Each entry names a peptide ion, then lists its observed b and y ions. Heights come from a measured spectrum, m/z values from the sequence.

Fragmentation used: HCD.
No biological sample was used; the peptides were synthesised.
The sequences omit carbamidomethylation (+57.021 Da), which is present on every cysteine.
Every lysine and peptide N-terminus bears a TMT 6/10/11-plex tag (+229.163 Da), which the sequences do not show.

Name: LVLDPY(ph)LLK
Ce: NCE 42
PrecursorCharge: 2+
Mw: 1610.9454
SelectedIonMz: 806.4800
mz: [343.254,376.276,442.323,471.767,489.360,555.407,602.444,670.434,767.486,845.474,942.526,1010.516,1057.553,1170.637]
y: [100,63,73,4,26,24,16,99,2,4,47,2,3,2]
assignment: ["b1","y1","b2","y5++","y2","b3","y3","b4","b5","y4","y5","b6","y6","y7"]

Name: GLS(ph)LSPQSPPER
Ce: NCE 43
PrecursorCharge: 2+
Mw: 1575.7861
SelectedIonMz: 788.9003
mz: [175.119,287.192,304.162,400.276,401.214,498.267,585.299,810.410,897.442]
y: [100,88,4,36,14,66,13,28,10]
assignment: ["y1","b1","y2","b2","y3","y4","y5","y7","y8"]

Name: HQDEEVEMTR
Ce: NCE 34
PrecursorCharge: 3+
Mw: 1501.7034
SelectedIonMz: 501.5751
mz: [175.119,184.118,248.147,276.167,305.661,367.229,370.182,407.207,434.704,484.238,495.288,536.250,610.315,635.318,739.357,764.361,868.400,893.403,967.468,1008.430]
y: [26,16,22,13,100,68,37,36,21,2,13,65,26,43,15,22,15,9,1,6]
assignment: ["y1","b1++","b2++","y2","b3++","b1","b4++","y3","b5++","b6++","b2","y4","b3","y5","b4","y6","b5","y7","b6","y8"]

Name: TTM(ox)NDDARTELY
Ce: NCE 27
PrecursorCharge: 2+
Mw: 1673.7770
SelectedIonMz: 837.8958
mz: [182.081,331.218,432.266,575.772,681.357,690.817,693.344,747.359,752.394,808.371,867.421,923.398,1096.491,1344.574]
y: [3,8,5,5,3,16,3,21,100,16,26,47,3,5]
assignment: ["y1","b1","b2","b8++","y5","b10++","b4","b11++","y6","b5","y7","b6","y9","y11"]